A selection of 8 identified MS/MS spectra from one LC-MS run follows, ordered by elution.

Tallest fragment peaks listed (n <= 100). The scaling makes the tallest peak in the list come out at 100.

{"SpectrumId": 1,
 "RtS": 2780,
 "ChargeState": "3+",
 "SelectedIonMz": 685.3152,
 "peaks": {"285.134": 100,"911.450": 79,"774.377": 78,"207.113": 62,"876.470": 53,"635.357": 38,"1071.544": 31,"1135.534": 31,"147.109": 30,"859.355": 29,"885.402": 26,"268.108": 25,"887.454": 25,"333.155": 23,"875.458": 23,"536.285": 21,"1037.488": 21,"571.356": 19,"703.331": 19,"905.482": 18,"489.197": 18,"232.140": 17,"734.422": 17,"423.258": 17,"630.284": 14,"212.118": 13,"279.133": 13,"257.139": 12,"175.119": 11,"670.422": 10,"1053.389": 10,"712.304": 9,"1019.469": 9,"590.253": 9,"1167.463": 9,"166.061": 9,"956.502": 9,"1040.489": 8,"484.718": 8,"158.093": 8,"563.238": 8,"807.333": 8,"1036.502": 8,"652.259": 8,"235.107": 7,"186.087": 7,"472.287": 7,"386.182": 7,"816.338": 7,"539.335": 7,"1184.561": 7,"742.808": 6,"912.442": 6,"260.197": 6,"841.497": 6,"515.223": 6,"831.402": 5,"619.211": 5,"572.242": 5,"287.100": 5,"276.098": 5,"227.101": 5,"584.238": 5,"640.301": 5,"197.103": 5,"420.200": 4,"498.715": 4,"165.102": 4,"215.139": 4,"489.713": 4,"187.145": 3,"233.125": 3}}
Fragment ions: y2 +LK 260.197 | y3 +Y 423.258 | y7 911.450 | y8 +E 1040.489 | y14++ 885.402 | b2 +FH 285.134 | b3 +T 386.182 | b4 +E 515.223 | b9++ 572.242 | b13++ 816.338 | b8-H2O++ 498.715 | b9-H2O++ 563.238 | b13-H2O++ 807.333 | a2 257.139 | int PEFD 489.197 | int PEFDY 652.259
Proposed sequence: FHTEFQSHEPEFDYLK
Confidence: 0.90
Other possibilities: -
PTMs: none | Protein: Protein phosphatase PP2A regulatory subunit B (SMACR_04241, A0A8S8ZUE0)

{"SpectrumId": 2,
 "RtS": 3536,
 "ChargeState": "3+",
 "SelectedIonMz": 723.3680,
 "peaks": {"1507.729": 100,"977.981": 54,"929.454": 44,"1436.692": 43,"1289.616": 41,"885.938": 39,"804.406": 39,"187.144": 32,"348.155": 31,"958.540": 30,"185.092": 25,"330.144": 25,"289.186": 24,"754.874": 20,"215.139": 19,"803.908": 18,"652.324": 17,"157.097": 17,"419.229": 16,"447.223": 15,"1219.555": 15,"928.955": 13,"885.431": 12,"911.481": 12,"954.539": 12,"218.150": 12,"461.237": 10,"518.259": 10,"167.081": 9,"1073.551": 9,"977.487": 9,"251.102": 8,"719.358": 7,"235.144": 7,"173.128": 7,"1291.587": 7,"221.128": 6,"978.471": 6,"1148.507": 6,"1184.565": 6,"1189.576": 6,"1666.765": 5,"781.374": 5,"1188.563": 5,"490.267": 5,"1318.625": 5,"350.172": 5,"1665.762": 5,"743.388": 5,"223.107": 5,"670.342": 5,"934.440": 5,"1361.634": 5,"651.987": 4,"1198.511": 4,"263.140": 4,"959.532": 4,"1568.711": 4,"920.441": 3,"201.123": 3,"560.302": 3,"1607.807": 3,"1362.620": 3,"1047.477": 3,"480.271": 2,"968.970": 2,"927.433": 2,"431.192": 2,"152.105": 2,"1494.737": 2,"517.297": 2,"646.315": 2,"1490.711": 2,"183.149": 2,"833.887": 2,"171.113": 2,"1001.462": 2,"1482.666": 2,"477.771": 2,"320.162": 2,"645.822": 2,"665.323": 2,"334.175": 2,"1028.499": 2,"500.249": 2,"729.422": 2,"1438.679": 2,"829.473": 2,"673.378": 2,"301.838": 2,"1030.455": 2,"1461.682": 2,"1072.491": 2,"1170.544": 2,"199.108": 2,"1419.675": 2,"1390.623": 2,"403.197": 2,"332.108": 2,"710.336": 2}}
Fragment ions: y2 +AK 218.150 | y3 +A 289.186 | y5 +GD 461.237 | y6 +V 560.302 | y7 +L 673.378 | y8 +R 829.473 | y9 +E 958.540 | y10 +D 1073.551 | y11 +D 1188.563 | y12 +T 1289.616 | y13 +F 1436.692 | y14 +A 1507.729 | y15++ +V 803.908 | y16++ +Y 885.431 | y17++ +S 928.955 | y18++ +P 977.487 | y18+++ 651.987 | b2 +IT 215.139 | y2-NH3 201.123 | y13-NH3 1419.675 | y13-NH3++ 710.336 | y14-NH3 1490.711 | y17-NH3++ 920.441 | y18-NH3++ 968.970 | a2 187.144 | int AFT 320.162 | int PSY-H2O 330.144 | int TDD 332.108 | int YVA 334.175 | int PSY 348.155 | int SYV 350.172 | int VAFT 419.229 | int PSYV 447.223 | int PSYVA 518.259 | int PSYVAF 665.323 | y11 M+1 1189.576
Proposed sequence: ITPSYVAFTDDERLVGDAAK
Confidence: 0.99
Other possibilities: -
PTMs: none | Protein: Endoplasmic reticulum chaperone BiP (SMACR_06157, A0A8S8ZYZ2)

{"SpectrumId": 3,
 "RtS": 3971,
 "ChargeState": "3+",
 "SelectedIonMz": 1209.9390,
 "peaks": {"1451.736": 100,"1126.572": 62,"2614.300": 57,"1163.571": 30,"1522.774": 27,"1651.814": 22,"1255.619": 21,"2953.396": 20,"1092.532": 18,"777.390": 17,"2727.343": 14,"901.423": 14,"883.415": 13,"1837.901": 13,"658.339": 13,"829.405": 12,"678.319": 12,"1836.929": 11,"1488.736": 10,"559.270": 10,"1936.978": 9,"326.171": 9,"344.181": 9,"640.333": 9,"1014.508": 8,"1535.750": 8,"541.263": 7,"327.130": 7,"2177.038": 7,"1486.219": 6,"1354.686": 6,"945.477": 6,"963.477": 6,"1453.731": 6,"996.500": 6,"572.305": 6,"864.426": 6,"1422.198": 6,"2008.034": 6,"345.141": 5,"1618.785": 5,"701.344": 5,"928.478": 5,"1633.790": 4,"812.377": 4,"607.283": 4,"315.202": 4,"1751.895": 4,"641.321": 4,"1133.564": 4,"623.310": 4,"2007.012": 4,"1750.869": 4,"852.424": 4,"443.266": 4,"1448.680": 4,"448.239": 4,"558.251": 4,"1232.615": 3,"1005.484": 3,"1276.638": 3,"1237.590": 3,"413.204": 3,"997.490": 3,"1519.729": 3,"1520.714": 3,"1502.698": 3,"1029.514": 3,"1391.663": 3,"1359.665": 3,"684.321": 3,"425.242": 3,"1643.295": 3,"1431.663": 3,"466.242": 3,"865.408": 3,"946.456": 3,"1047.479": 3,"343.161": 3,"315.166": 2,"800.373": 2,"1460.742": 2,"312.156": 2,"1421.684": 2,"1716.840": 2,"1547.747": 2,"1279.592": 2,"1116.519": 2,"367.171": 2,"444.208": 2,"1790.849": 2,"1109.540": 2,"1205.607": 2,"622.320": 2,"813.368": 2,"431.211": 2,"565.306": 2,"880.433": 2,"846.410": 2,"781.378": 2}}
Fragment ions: y3 +APK 315.202 | y4 +Q 443.266 | y5 +E 572.305 | y6 +E 701.344 | y7 +Q 829.405 | y8 +V 928.478 | y9 +T 1029.514 | y10 +P 1126.572 | y11 +E 1255.619 | y12 +V 1354.686 | y13 +P 1451.736 | y14 +A 1522.774 | y15 +E 1651.814 | y16 +V 1750.869 | y17 +S 1837.901 | y18 +V 1936.978 | y19 +A 2008.034 | y25 2614.300 | y26 +I 2727.343 | y27++ +D 1421.684 | b3 +TLE 344.181 | b4 +S 431.211 | b5 +Q 559.270 | b6 +V 658.339 | b8 +QD 901.423 | b9 +I 1014.508 | b16++ 846.410 | b21 2177.038 | y6-NH3 684.321 | y7-NH3 812.377 | y10-NH3 1109.540 | y11-H2O 1237.590 | y15-H2O 1633.790 | y28-NH3 2953.396 | b3-H2O 326.171 | b4-H2O 413.204 | b5-H2O 541.263 | b6-H2O 640.333 | b6-NH3 641.321 | b8-H2O 883.415 | b9-H2O 996.500 | b9-NH3 997.490 | b29-H2O++ 1519.729 | int PDV 312.156 | int SQV 315.166 | int ESQ-H2O 327.130 | int VQD 343.161 | int ESQ 345.141 | int SAHA 367.171 | int ESQV 444.208 | int PDVSAH 607.283
Proposed sequence: TLESQVQDIPDVSAHAVSVEAPVEPTVQEEQAPK
Confidence: 0.99
Other possibilities: -
PTMs: none | Protein: AMP-activated protein kinase glycogen-binding domain-containing protein (SMACR_07073, A0A8S8ZLW7)

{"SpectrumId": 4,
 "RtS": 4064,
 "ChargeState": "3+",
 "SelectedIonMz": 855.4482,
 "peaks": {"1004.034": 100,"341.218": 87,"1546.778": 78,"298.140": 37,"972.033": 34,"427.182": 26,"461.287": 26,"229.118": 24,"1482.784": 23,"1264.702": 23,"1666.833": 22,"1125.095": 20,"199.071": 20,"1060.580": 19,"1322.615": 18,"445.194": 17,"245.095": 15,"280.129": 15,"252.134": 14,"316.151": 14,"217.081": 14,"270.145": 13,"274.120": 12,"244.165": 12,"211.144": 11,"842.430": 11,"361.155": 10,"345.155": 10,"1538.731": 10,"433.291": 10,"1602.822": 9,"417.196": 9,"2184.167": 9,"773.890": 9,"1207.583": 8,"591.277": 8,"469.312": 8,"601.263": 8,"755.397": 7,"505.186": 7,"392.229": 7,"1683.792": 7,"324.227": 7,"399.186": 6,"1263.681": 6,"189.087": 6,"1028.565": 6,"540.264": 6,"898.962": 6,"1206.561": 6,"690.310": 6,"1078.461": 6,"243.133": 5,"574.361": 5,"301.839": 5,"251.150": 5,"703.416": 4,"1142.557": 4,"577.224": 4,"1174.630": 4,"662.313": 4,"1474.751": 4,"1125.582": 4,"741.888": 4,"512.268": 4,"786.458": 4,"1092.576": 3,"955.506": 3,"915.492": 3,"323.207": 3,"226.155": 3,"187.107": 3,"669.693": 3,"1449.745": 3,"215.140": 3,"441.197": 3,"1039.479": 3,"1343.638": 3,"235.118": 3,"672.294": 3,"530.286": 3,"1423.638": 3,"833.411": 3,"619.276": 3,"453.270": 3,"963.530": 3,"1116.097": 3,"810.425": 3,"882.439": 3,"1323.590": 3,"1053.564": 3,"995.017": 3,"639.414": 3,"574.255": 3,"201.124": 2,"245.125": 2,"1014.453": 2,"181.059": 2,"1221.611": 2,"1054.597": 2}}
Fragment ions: y2 +PK 244.165 | y3 +P 341.218 | y4 +K 469.312 | y6 +GI 639.414 | y7 +M(+15.99) 786.458 | y8 +E 915.492 | y10 +YE 1207.583 | y12 +EL 1449.745 | y13 +P 1546.778 | y13++ 773.890 | y14++ +H 842.430 | y15++ +L 898.962 | y16++ +L 955.506 | y17++ +P 1004.034 | y18++ +L 1060.580 | y19++ +E 1125.095 | y20++ +V 1174.630 | b2 +ES 217.081 | b3 +V 316.151 | b4 +E 445.194 | y2-H2O 226.155 | y3-H2O 323.207 | y13-CH4SO 1482.784 | y14-NH3 1666.833 | y14-CH4SO++ 810.425 | y14-H2O++ 833.411 | y17-CH4SO++ 972.033 | y17-H2O++ 995.017 | y19-H2O++ 1116.097 | b2-H2O 199.071 | b3-H2O 298.140 | b4-H2O 427.182 | b5-H2O 540.264 | a2 189.087 | a4 417.196 | int SV 187.107 | int VE-CO 201.124 | int LP 211.144 | int EL-CO 215.140 | int VE 229.118 | int HP 235.118 | int EL 243.133 | int LH 251.150 | int LPL 324.227 | int ELPL 453.270 | int PLLH 461.287
Proposed sequence: ESVELPLLHPELYEEM(+15.99)GIKPPK
Confidence: 0.99
Other possibilities: -
PTMs: oxidation on M16 | Protein: 26S proteasome regulatory subunit 4 homolog (SMACR_03926, A0A8S8ZW13)

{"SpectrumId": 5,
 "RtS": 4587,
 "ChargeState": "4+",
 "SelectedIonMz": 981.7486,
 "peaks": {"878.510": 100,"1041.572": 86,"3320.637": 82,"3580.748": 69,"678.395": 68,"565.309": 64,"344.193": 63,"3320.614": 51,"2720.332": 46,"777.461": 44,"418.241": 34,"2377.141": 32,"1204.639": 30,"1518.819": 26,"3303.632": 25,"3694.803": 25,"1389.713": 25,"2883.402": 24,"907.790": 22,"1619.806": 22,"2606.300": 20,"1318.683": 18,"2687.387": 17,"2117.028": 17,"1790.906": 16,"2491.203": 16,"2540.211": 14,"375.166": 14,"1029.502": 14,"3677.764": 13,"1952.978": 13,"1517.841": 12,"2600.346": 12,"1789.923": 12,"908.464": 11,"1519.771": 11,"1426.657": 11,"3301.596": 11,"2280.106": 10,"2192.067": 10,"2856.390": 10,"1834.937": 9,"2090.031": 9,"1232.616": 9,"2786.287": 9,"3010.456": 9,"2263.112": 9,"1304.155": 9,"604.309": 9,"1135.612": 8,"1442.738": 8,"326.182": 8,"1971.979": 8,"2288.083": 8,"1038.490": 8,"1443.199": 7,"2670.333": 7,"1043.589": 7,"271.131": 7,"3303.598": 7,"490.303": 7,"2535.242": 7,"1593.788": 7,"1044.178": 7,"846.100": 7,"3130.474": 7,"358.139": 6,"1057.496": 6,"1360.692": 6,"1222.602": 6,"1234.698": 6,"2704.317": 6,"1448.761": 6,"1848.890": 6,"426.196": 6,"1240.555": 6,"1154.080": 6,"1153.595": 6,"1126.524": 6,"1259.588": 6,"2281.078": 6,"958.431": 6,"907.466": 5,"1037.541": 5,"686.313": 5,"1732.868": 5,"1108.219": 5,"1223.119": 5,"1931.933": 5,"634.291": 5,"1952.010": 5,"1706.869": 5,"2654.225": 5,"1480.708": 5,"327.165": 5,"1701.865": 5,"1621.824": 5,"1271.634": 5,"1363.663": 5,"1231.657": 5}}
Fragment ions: y4 418.241 | y5 +F 565.309 | y6 +L 678.395 | y7 +V 777.461 | y8 +T 878.510 | y9 +Y 1041.572 | y10 +Y 1204.639 | y11 +N 1318.683 | y12 +A 1389.713 | y14 +TE 1619.806 | y15 +L 1732.868 | y16 +G 1789.923 | y17 +Y 1952.978 | y18 +H 2090.031 | y23 2600.346 | y24 +S 2687.387 | y27 +DAH 3010.456 | y30 +PNV 3320.637 | y32 +PY 3580.748 | y32++ 1790.906 | y33 +N 3694.803 | b3 +TKN 344.193 | b5 +PY 604.309 | b9 1029.502 | b14 1480.708 | b15 +L 1593.788 | b16 +L 1706.869 | b17 +Q 1834.937 | b18 +H 1971.979 | b20 +YG 2192.067 | b23 +LTE 2535.242 | b24 +A 2606.300 | b25 +N 2720.332 | b25++ 1360.692 | b25+++ 907.466 | b26 +Y 2883.402 | y24-NH3 2670.333 | y30-NH3 3303.632 | y33-NH3 3677.764 | b3-H2O 326.182 | b3-NH3 327.165 | b13-H2O 1363.663 | b19-H2O 2117.028 | b28-NH3 3130.474 | int NPY 375.166 | int PNVD 426.196 | int PNVDAH 634.291 | int PYPNVD 686.313
Proposed sequence: TKNPYPNVDAHSGVLLQHYGLTEANYYTVLFGVSR
Confidence: 0.99
Other possibilities: -
PTMs: none | Protein: Citrate synthase (SMACR_02401, A0A8S8ZFM5)
Another precursor seems to contribute: QLHEESSFVSNPAPSVVVQTM(+15.99)LGPVFK [z=3] - y4 490.303 | b8 958.431 | b9 1057.496 | y10 1135.612 | b13 1426.657 | y14 1517.841

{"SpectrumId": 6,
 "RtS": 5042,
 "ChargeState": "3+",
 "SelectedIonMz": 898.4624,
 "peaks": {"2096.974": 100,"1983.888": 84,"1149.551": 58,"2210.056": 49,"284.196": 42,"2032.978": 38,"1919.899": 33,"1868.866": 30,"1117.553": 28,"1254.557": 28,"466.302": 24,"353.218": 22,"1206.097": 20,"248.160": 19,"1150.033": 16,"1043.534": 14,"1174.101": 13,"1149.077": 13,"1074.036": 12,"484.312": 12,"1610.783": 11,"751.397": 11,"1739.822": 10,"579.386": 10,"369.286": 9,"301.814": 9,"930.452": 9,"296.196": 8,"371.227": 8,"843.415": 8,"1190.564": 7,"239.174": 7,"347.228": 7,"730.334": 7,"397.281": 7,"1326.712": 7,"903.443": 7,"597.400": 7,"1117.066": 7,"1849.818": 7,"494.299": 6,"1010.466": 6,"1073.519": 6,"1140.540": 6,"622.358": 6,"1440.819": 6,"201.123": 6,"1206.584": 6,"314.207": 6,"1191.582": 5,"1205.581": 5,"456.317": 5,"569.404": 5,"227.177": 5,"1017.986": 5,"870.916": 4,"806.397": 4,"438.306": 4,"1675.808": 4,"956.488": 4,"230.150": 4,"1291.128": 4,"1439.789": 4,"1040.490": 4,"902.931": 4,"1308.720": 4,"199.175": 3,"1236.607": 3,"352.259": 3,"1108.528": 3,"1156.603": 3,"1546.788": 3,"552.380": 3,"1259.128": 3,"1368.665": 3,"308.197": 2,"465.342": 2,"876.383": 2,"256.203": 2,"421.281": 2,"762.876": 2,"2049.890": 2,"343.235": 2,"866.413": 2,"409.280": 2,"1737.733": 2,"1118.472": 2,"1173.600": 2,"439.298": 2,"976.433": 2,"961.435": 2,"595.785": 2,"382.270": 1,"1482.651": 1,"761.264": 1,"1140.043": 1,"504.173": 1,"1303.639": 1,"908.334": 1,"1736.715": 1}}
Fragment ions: y2 +TK 248.160 | y3 +V 347.228 | y4 +F 494.299 | y5 +Q 622.358 | y6 +E 751.397 | y7 +D 866.413 | y9 +GS 1010.466 | y11 +PM(+15.99) 1254.557 | y14 +SRL 1610.783 | y15 +E 1739.822 | y16 +E 1868.866 | y17 +D 1983.888 | y18 +L 2096.974 | y19 +L 2210.056 | y21++ +LS 1205.581 | b3 +LGI 284.196 | b4 +L 397.281 | b5 +S 484.312 | b6 +L 597.400 | b12 1326.712 | b13 +L 1439.789 | y2-H2O 230.150 | y11-CH4SO 1190.564 | y14-CH4SO 1546.788 | y17-CH4SO 1919.899 | y18-CH4SO 2032.978 | y18-NH3++ 1040.490 | y20-H2O++ 1140.043 | y20-NH3++ 1140.540 | b5-H2O 466.302 | b6-H2O 579.386 | b12-H2O 1308.720 | a3 256.203 | a4 369.286 | a5 456.317 | a6 569.404 | int LS 201.123 | int IL 227.177 | int ILS-H2O 296.196 | int ILS 314.207 | int GILS 371.227 | int PM(+15.99)GSD 504.173
Proposed sequence: LGILSLLDEESRLPM(+15.99)GSDEQFVTK
Confidence: 0.99
Other possibilities: -
PTMs: oxidation on M15 | Protein: Uncharacterized protein (SMACR_04508, A0A8S8ZUT6)

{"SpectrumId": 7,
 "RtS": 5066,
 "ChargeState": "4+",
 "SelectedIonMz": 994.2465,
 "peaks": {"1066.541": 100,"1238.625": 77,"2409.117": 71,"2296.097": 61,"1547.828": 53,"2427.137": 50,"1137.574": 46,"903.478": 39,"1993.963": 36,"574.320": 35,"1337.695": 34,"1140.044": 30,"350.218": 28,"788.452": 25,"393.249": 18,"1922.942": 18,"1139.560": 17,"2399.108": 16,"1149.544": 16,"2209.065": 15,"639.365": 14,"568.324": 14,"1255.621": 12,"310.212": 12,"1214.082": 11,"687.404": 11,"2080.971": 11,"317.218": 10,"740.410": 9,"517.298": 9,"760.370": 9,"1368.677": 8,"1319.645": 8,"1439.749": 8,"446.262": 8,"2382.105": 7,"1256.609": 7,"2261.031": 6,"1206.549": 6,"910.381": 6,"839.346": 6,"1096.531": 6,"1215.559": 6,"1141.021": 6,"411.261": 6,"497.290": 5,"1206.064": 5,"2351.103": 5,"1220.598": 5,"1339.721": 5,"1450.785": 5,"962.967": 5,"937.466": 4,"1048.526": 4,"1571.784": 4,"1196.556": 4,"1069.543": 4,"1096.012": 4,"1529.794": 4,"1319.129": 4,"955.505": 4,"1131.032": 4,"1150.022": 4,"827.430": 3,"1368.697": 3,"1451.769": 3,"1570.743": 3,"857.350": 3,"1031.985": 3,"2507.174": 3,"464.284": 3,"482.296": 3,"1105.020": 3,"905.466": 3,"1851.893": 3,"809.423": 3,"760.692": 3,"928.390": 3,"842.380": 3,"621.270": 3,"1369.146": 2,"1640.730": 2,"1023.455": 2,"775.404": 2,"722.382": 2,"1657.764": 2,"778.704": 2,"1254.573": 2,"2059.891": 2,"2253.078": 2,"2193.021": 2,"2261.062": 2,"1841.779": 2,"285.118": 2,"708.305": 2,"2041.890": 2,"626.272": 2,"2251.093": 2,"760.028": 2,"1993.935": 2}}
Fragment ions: y3 +GLK 317.218 | y4 +E 446.262 | y5 +A 517.298 | y6 +G 574.320 | y7 +L 687.404 | y8 +T 788.452 | y9 +D 903.478 | y10 +Y 1066.541 | y11 +A 1137.574 | y12 +T 1238.625 | y13 +V 1337.695 | y14 +I 1450.785 | y15 +P 1547.828 | b3 +VHI 350.218 | b4 +F 497.290 | b5 +A 568.324 | b6 +A 639.365 | b7 +T 740.410 | b8 +S 827.430 | b9 +Q 955.505 | b10 +N 1069.543 | b11 +W 1255.621 | b12 +L 1368.697 | b13 +A 1439.749 | b17 1851.893 | b18 +A 1922.942 | b19 +A 1993.963 | b21 +SQ 2209.065 | b21++ 1105.020 | b22 +S 2296.097 | b23 +M 2427.137 | b23++ 1214.082 | b25++ +PI 1319.129 | b26++ +V 1368.677 | b31+++ 1096.531 | y10-H2O 1048.526 | y12-H2O 1220.598 | b8-H2O 809.423 | b20-H2O++ 1031.985 | b21-H2O++ 1096.012 | b22-H2O++ 1139.560 | b22-NH3++ 1140.044 | b23-H2O 2409.117 | b24-NH3 2507.174 | int PIV 310.212 | int PIVT 411.261 | int PIVTA 482.296
Proposed sequence: VHIFAATSQNWLAMSHGAASQSMPIVTAYDTLGAEGLK
Confidence: 0.99
Other possibilities: -
PTMs: none | Protein: AMP-dependent synthetase/ligase domain-containing protein (SMACR_01764, A0A8S9A0U6)

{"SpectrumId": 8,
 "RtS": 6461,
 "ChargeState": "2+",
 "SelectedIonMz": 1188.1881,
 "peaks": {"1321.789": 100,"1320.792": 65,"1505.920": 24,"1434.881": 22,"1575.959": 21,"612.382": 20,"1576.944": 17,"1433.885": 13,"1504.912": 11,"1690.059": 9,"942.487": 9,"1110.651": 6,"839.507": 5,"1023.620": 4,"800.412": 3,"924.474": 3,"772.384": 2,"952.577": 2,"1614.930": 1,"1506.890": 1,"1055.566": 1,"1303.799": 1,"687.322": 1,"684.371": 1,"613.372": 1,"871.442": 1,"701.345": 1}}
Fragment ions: y6 612.382 | y8 +NL 839.507 | y9 +I 952.577 | y10 +A 1023.620 | y11 +S 1110.651 | y13 +PL 1320.792 | y14 +L 1433.885 | y15 +A 1504.912 | y16 +A 1575.959 | b7 687.322 | b8 +L 800.412 | b9 +A 871.442 | b10 +A 942.487 | b11 +L 1055.566 | y13-NH3 1303.799 | b10-H2O 924.474 | y13 M+1 1321.789
Proposed sequence: VDVGSTQLAALPLSAINLPGGILR
Confidence: 0.90
Other possibilities: -
PTMs: none | Protein: Exosome complex component N-terminal domain-containing protein (SMACR_06183, A0A8S8ZRE4)

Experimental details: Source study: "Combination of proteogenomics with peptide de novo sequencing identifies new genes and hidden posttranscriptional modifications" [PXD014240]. Sample: Sordaria macrospora. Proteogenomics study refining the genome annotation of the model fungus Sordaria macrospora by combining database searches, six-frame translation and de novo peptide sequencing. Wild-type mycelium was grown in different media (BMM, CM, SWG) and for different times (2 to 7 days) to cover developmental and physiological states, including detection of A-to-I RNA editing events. The sample: strain: R19027 (wild type); genotype: wild type; genome: PRJNA391581; material: mycelium; time: 7 days; medium: BMM liquid medium; method: trypsin digestion, pH 8. The digesting enzyme was trypsin.